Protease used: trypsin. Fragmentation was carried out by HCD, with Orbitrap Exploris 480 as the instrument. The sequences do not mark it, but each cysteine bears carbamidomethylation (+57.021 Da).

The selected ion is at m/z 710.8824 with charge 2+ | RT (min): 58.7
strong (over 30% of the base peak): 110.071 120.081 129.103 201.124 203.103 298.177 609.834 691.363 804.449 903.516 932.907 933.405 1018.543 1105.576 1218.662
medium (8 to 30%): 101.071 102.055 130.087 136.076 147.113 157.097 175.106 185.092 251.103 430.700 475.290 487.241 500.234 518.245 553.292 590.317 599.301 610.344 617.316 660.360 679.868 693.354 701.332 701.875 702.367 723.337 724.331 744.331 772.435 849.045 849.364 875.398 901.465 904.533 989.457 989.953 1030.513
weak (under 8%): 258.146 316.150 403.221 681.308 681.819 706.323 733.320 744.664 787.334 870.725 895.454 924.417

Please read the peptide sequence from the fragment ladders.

The precursor at m/z 710.8824 with charge 2+ has a neutral mass of 1419.750 Da.

y series, C-terminal residue first, counted from water plus a proton (19.018):
y1 147.113: +128.095 = K
y ion 475.290: +328.177 = a gap (residues unknown)
y ion 590.317: +115.027 = D
y ion 691.363: +101.046 = T
y ion 804.449: +113.086 = L/I
y ion 903.516: +99.067 = V
y ion 1018.543: +115.027 = D
y ion 1105.576: +87.033 = S
y ion 1218.662: +113.086 = L/I
The whole peptide (MH+) lies 202.10 above the last y ion, matching a gap, perhaps A + M, or T + T

b ions, from the N-terminus, starting at a proton (1.007):
b2 203.103: +202.096 = a gap, perhaps A + M, or T + T
b4 403.221: +200.118 = a gap, perhaps L/I + S, or T + V
b5 518.245: +115.024 = D
b6 617.316: +99.071 = V

Combined: (202.096 Da)LSDVLTD(328.177 Da)K. These steps give only the mass of each gap. L = Leu or Ile.

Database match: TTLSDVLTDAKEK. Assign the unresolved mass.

202.096 Da is TT, whose residues add up to 202.095.
328.177 Da is AKE, whose residues add up to 328.175.
Its calculated mass is 1419.746 Da, and the precursor gives 1419.750.

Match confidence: 99%
Explained peaks: 1105.576 y10, 129.103 y1-H2O, 804.449 y7, 1218.662 y11, 203.103 b2, 1018.543 y9, 691.363 y6, 298.177 b3-H2O, 609.834 y11 2+, 201.124 internal LS, 903.516 y8, 185.092 b2-H2O, 175.106 a2, 130.087 y1-NH3, 147.113 y1, 701.875 p-H2O 2+, 475.290 y4, 102.055 imm E, 702.367 p-NH3 2+, 553.292 y10 2+, 660.360 y12 2+, 590.317 y5, 518.245 b5, 500.234 b5-H2O, 599.301 b6-H2O, 617.316 b6, 258.146 y2-H2O, 316.150 internal LSD, 403.221 b4